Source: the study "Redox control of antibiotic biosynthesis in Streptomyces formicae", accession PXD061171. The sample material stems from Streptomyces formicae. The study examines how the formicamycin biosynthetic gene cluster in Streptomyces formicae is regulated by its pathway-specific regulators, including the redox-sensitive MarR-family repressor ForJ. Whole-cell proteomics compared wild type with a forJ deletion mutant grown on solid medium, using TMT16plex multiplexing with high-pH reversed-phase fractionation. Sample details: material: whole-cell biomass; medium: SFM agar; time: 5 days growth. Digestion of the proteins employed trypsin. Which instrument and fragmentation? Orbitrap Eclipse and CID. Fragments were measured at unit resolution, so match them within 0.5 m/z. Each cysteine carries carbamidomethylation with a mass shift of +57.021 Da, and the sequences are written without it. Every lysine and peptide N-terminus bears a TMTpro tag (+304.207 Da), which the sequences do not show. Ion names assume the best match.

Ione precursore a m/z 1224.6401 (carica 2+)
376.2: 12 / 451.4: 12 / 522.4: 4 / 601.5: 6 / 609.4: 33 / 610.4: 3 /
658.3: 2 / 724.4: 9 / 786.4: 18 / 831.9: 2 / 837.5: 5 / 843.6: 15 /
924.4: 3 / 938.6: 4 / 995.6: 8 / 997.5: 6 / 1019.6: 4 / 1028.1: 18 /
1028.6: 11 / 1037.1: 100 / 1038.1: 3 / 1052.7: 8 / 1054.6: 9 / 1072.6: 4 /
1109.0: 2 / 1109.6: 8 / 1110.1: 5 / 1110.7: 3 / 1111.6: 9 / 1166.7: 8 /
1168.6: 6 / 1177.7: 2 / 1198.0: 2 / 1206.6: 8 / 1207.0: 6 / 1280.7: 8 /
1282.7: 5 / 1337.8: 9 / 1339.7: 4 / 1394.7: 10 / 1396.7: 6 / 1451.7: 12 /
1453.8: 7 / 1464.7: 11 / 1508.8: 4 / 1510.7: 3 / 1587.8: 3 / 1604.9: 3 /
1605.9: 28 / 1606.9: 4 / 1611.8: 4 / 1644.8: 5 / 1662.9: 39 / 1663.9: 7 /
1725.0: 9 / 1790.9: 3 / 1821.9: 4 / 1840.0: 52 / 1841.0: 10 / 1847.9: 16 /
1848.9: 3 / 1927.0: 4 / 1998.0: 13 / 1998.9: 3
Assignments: y1 +K (451.4), y2 +A (522.4), y3 +S (609.4), y4 +D (724.4), y5 +L (837.5), y6 +T (938.6), y7 +G (995.6), y8 +G (1052.7), y9 +G (1109.6), y10 +G (1166.7), y12 +GG (1280.7), y13 +G (1337.8), y14 +G (1394.7), y15 +G (1451.7), y16 +G (1508.8), y17 +P (1605.9), y18 +G (1662.9), y18(2+) (831.9), y19 +Q (1790.9), y20 +G (1847.9), y20(2+) (924.4), y22(2+) +PQ (1037.1), b1 +A (376.2), b3 +PQ (601.5), b4 +G (658.3), b5 +Q (786.4), b6 +G (843.6), b8 +PG (997.5), b9 +G (1054.6), b10 +G (1111.6), b11 +G (1168.6), b13 +GG (1282.7), b14 +G (1339.7), b15 +G (1396.7), b16 +G (1453.8), b17 +G (1510.7), b18 +T (1611.8), b19 +L (1725.0), b20 +D (1840.0), b21 +S (1927.0), b22 +A (1998.0), y11-NH3 (1206.6), y17-H2O (1587.8), y18-H2O (1644.8), y22-H2O(2+) (1028.1), b20-H2O (1821.9), y3+i (610.4), y17+i (1606.9), y18+i (1663.9), b20+i (1841.0), y20+i (1848.9), b22+i (1998.9)
Interpretation: APQGQGPGGGGGGGGGGTLDSAK
Estimated confidence: 99%
Modifications: only the fixed ones
Calculated monoisotopic mass: 2447.2650 Da
Bond coverage: 20 of 22
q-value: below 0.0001
Observed mass: 2447.266 Da